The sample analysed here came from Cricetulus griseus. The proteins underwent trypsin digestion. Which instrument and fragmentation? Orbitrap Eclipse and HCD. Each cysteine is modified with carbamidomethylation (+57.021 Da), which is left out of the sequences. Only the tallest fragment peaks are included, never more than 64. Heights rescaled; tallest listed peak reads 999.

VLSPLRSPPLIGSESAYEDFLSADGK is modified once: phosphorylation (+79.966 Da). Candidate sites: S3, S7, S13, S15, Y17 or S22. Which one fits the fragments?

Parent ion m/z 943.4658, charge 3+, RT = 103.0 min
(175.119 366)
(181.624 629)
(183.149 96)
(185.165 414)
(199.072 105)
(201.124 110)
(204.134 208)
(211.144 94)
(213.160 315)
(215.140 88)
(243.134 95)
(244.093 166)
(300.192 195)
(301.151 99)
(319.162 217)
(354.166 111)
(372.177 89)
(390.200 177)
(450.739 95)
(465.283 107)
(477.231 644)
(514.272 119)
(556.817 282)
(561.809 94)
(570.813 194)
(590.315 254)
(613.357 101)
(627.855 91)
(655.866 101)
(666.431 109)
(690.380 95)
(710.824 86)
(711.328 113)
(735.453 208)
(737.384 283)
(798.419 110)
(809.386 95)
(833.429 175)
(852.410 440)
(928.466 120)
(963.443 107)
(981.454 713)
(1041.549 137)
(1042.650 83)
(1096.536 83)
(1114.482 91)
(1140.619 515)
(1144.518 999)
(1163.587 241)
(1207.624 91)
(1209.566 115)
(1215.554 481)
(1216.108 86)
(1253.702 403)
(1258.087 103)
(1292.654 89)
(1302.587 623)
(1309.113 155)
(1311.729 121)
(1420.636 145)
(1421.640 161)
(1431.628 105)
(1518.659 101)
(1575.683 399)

Site = S7; peptide = VLSPLRS[Phospho]PPLIGSESAYEDFLSADGK. Ion evidence (b3 at 300.192 and b6 at 666.431) fits S7, not S3. The site that agrees with b10 at 1140.619, b11 at 1253.702 and y15 at 1575.683 is S7 and not S13. What is seen for b10 at 1140.619, b11 at 1253.702 and y12 at 1302.587 fits S7 and does not fit S15.

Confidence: 98%
Peak identities:
| m/z | ion |
|---|---|
| 204.134 | y2 |
| 319.162 | y3 |
| 390.200 | y4 |
| 477.231 | y5 |
| 590.315 | y6 |
| 737.384 | y7 |
| 852.410 | y8 |
| 981.454 | y9 |
| 1144.518 | y10 |
| 1215.554 | y11 |
| 1302.587 | y12 |
| 1431.628 | y13 |
| 1518.659 | y14 |
| 1575.683 | y15 |
| 213.160 | b2 |
| 300.192 | b3 |
| 666.431 | b6 |
| 833.429 | b7 |
| 514.272 | b9^2+ |
| 1140.619 | b10 |
| 570.813 | b10^2+ |
| 1253.702 | b11 |
| 655.866 | b12^2+ |
| 301.151 | y3-H2O |
| 963.443 | y9-H2O |
| 1216.108 | y23-H3PO4^2+ |
| 735.453 | b7-H3PO4 |
| 465.283 | b9-H3PO4^2+ |
| 1042.650 | b10-H3PO4 |
| 561.809 | b10-H2O^2+ |
| 690.380 | b13-H2O^2+ |
| 798.419 | b15-H2O^2+ |
| 1292.654 | b25-H3PO4^2+ |
| 185.165 | a2 |
| 183.149 | int(PL-CO) |
| 201.124 | int(LS) |
| 211.144 | int(PL) |
| 244.093 | int(ADG) |